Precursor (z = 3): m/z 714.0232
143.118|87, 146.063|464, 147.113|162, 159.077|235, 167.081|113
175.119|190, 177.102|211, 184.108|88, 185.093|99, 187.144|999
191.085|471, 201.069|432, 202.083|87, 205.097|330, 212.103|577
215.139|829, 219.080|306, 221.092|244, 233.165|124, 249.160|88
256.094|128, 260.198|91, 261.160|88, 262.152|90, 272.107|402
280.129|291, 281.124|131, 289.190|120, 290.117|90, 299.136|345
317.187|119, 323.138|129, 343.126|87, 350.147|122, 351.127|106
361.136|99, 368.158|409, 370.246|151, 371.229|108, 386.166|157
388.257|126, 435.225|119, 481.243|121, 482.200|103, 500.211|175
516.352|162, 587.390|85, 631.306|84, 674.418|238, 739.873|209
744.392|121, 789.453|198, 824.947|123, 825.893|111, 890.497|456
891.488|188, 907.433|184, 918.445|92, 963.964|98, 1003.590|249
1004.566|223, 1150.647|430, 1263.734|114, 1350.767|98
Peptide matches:
* MSASDPNSSIFLTDSAKQIK [99%]
Modified residues: none
Chemical formula: C91H150N24O33S
Theoretical neutral mass: 2139.0518 Da
Error: -1.9 ppm
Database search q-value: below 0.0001
From protein: Tryptophan--tRNA ligase, cytoplasmic (WARS1, A0A9L0R368)
Position in protein: 345-364
Species: Equus caballus
Residues whose order the peaks leave open: M1-S2, S4-D5, P6-S8
Identified fragments:
* 191.085 = a2
* 890.497 = y8
* 201.069 = b2-H2O
* 1150.647 = y10
* 272.107 = b3-H2O
* 299.136 = internal PNS
* 219.080 = b2
* 1003.590 = y9
* 674.418 = y6
* 789.453 = y7
* 147.113 = y1
* 516.352 = y4
* 386.166 = internal PNSS
* 370.246 = y3-H2O
* 281.124 = internal PNS-H2O
* 388.257 = y3
* 824.947 = y15++
* 435.225 = internal SSIF
* 1263.734 = y11
* 371.229 = y3-NH3
* 361.136 = internal SASD
* 1350.767 = y12
* 260.198 = y2
* 290.117 = b3
* 587.390 = y5

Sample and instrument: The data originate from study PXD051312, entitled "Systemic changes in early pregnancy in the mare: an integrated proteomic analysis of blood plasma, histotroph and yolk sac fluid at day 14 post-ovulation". The sample analysed here came from Equus caballus. Proteins were proteolysed with trypsin. Ions fragmented via HCD.